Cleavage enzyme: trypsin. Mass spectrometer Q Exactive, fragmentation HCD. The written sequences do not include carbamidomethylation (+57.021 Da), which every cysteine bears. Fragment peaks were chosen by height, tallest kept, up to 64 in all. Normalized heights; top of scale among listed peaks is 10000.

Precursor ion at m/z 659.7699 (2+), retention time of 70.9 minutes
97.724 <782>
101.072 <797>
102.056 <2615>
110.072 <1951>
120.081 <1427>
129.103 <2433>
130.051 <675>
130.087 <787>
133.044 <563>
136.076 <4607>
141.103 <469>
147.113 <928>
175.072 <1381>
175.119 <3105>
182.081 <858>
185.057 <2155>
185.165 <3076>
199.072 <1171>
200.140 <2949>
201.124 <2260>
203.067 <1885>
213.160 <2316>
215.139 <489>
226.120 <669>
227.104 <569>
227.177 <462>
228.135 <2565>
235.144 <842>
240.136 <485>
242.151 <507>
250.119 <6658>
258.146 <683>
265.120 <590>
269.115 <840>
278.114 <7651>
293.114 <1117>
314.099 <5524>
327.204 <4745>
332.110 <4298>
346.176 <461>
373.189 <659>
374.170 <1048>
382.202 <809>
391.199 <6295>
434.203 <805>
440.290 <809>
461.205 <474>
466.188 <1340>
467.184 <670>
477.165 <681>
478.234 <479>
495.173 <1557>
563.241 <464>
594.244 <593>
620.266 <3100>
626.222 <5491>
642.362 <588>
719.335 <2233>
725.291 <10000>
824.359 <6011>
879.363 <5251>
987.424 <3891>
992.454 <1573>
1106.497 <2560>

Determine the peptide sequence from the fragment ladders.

The precursor is at m/z 659.7699, its charge is 2+, and its neutral mass is 1317.525 Da.

y ions, from the C-terminus, starting at water plus a proton (19.018):
y1 175.119: +156.101 = R
y3 466.188: +291.069 = a gap that fits C(+57.02) + M (order open)
y4 626.222: +160.034 = C(+57.02)
y5 725.291: +99.069 = V
y6 824.359: +99.068 = V
y7 987.424: +163.065 = Y
What remains between the final y ion and the whole peptide (MH+)? 331.11 = unidentified residues

Here is the b series, read from the N-terminus and starting from a proton (1.007):
b2 203.067: +202.060 = a gap that fits A + M, or D + S (order open)
b3 332.110: +129.043 = E
b4 495.173: +163.063 = Y
b5 594.244: +99.071 = V

These steps get as far as [202.060 Da]EYVVC[291.069 Da]R, leaving the gaps open.

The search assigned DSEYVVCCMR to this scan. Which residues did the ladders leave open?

Gap 202.060 -> DS (202.059)
Gap 291.069 -> C[+57.0215]M (291.071)
Peptide mass: 1317.515 Da (calculated).

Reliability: confident, 99%
Peaks accounted for: y5 at 725.291 | y6 at 824.359 | b3-H2O at 314.099 | y4 at 626.222 | immonium Y at 136.076 | b3 at 332.110 | y7 at 987.424 | y1 at 175.119 | immonium E at 102.056 | b2-H2O at 185.057 | b2 at 203.067 | b4 at 495.173 | a2 at 175.072 | y3 at 466.188 | b4-H2O at 477.165 | b5 at 594.244 | immonium C(cam) at 133.044